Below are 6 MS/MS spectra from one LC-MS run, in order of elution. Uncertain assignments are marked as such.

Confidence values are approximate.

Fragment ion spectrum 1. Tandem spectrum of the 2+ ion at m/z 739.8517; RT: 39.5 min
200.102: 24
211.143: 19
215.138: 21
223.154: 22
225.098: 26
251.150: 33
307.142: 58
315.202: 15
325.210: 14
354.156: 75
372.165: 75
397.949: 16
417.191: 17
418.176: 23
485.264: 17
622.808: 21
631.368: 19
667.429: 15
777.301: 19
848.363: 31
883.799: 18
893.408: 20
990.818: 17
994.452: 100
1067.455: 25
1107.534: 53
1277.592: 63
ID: FSHLTEDTIQC[Carbamidomethyl]K
Chance of being right: 0.90
Mass error: +1.2 ppm
Termini: one end was not made by the enzyme
Assignments: y2 at 307.142, y7 at 893.408, y8 at 994.452, y9 at 1107.534, y10^2+ at 622.808, b3 at 372.165, y3-H2O at 417.191, y3-NH3 at 418.176, b3-H2O at 354.156, internal-LT at 215.138, internal-HL-CO at 223.154, internal-SH at 225.098, internal-HL at 251.150

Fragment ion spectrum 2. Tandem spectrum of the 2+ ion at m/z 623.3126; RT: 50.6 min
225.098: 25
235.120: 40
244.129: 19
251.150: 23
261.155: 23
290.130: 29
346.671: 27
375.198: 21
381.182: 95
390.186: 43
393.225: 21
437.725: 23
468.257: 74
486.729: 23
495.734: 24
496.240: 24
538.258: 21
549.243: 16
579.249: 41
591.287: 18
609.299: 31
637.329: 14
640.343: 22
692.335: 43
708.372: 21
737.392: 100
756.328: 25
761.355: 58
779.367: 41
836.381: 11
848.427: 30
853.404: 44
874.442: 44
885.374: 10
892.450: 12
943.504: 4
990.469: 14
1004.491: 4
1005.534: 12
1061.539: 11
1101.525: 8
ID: [Carbamyl]-VLHSEVYNNK
Chance of being right: 0.85
Mass error: -3.5 ppm
Assignments: y2 at 261.155, y3 at 375.198, y4 at 538.258, y5 at 637.329, y7 at 853.404, y8 at 990.469, y8^2+ at 495.734, b3 at 393.225, b5 at 609.299, b6 at 708.372, y2-NH3 at 244.129, y7-NH3 at 836.381, y8-H2O^2+ at 486.729, b5-H2O at 591.287, y8^2+ 13C at 496.240

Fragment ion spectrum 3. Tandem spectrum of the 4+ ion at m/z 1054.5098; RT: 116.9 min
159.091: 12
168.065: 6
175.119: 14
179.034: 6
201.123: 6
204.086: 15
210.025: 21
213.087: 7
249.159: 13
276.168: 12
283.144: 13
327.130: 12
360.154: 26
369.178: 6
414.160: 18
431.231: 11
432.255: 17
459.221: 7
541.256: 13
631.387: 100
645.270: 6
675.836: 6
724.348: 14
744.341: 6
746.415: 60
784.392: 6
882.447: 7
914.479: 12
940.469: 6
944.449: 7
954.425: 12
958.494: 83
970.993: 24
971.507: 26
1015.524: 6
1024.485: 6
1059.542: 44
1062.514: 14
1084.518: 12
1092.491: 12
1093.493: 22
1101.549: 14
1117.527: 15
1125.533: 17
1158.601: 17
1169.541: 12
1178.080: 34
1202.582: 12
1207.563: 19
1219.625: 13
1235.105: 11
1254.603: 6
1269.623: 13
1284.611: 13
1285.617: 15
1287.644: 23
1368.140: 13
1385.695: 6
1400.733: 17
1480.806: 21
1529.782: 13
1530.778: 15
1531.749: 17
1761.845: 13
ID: YFKPGMPFDVSVYITNP[Oxidation]DNSPASGVEIDVTPDN[Deamidated]AKGVTR
Chance of being right: 0.20
Close rivals: YFKPGMPFDVSVYITNPDNSP[Oxidation]ASGVEIDVTPDN[Deamidated]AKGVTR - 0.20; YFKPGMP[Oxidation]FDVSVYITNPDNSPASGVEIDVTPDN[Deamidated]AKGVTR - 0.20; YFKPGM[Oxidation]PFDVSVYITNPDNSPASGVEIDVTPDN[Deamidated]AKGVTR - 0.15
Same sequence; the site is what is uncertain.
Assignments (best match): y1 at 175.119, y2 at 276.168, y4 at 432.255, y6 at 631.387, y7 at 746.415, y9 at 958.494, y10 at 1059.542, y11 at 1158.601, b6 at 724.348, b12-H2O^2+ at 675.836, a2 at 283.144, internal-VT at 201.123, internal-PD at 213.087, internal-PFD at 360.154, internal-DNSP at 414.160, internal-PFDV at 459.221, internal-PGMPFD at 645.270

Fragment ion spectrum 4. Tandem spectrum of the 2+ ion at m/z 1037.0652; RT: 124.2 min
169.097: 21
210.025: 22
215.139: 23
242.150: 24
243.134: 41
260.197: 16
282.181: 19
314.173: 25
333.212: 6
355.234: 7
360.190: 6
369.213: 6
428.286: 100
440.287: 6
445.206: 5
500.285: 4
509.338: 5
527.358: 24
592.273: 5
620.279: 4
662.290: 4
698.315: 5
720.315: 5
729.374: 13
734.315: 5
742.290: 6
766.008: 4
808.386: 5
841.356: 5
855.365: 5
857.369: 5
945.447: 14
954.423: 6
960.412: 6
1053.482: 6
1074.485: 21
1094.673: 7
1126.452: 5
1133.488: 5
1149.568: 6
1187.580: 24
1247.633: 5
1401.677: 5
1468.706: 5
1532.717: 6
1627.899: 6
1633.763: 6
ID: LEAMSDSMLQVQLVVPALK via the M+1 peak
Chance of being right: 0.90
Assignments: y2 at 260.197, y4 at 428.286, y5 at 527.358, y10 at 1094.673, y15 at 1627.899, b2 at 243.134, b3 at 314.173, b4 at 445.206, b7 at 734.315, b9-H2O at 960.412, a2 at 215.139, internal-PA at 169.097, internal-LQ at 242.150, internal-PAL at 282.181, internal-VQLV at 440.287

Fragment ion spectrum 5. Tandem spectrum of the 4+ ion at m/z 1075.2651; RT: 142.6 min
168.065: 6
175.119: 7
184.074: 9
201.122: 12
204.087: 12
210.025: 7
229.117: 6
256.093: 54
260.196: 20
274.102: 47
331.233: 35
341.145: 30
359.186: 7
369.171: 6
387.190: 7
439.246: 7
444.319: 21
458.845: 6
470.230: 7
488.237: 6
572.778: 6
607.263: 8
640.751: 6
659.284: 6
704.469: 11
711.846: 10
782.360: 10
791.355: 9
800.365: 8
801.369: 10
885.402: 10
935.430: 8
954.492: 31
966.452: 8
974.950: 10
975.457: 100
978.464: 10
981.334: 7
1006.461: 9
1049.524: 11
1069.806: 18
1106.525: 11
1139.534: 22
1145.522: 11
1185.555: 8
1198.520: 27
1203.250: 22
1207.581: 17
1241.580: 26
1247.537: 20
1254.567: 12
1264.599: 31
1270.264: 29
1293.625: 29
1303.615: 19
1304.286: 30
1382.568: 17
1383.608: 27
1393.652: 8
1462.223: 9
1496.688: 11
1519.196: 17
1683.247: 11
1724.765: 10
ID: GTDLTSDTAHFLDHSLGLSDDLGELFDRGDDC[Carbamidomethyl]DFLIAIK via the M+3 peak
Chance of being right: 0.90
Assignments: y2 at 260.196, y3 at 331.233, y4 at 444.319, y6 at 704.469, y12^2+ at 711.846, y19^2+ at 1106.525, y21^2+ at 1207.581, y35^3+ at 1303.615, b3 at 274.102, b4 at 387.190, b5 at 488.237, b8 at 791.355, b3-H2O at 256.093, b4-H2O at 369.171, b5-H2O at 470.230, b12-H2O at 1241.580

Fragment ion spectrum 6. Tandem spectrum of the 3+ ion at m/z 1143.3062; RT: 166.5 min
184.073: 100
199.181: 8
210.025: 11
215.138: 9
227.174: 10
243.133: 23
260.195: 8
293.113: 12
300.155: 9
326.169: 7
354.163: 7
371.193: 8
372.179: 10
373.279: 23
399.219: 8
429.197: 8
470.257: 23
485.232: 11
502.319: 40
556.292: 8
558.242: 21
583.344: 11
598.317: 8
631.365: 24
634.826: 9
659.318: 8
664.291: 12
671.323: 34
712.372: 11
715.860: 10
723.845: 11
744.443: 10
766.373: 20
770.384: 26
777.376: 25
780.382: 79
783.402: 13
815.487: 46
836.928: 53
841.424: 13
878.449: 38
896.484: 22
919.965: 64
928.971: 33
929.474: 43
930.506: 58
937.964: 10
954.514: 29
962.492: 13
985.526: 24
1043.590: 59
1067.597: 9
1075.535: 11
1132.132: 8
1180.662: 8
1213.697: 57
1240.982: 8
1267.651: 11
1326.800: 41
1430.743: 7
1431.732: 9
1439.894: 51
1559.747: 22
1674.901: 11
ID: LNQELNAINKEYELTTIIIAVIDAIEELIK via the M+1 peak
Chance of being right: 0.99
Assignments: y2 at 260.195, y3 at 373.279, y4 at 502.319, y5 at 631.365, y6 at 744.443, y7 at 815.487, y8 at 930.506, y9 at 1043.590, y11 at 1213.697, y12 at 1326.800, y13 at 1439.894, b4 at 485.232, b5 at 598.317, b6 at 712.372, b7 at 783.402, b8 at 896.484, b11 at 1267.651, b12 at 1430.743, b12^2+ at 715.860, b13 at 1559.747, b13^2+ at 780.382, b14^2+ at 836.928, b16^2+ at 937.964, b7-NH3 at 766.373, b15-H2O^2+ at 878.449, b16-H2O^2+ at 928.971, b16-NH3^2+ at 929.474, b17-H2O^2+ at 985.526, internal-II-CO at 199.181, internal-LT at 215.138, internal-II at 227.174, internal-EL at 243.133, internal-EY at 293.113, internal-IDA at 300.155, internal-QEL at 371.193, internal-AVID at 399.219, internal-DAIE at 429.197

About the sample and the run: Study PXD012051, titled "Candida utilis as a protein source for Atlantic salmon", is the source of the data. Sample origin: Salmo salar. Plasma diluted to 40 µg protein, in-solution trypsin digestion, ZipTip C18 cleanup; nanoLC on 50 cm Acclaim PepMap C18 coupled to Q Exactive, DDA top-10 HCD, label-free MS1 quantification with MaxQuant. Recorded for this sample: material: blood plasma. The proteins were cleaved with trypsin. Recorded on Q Exactive.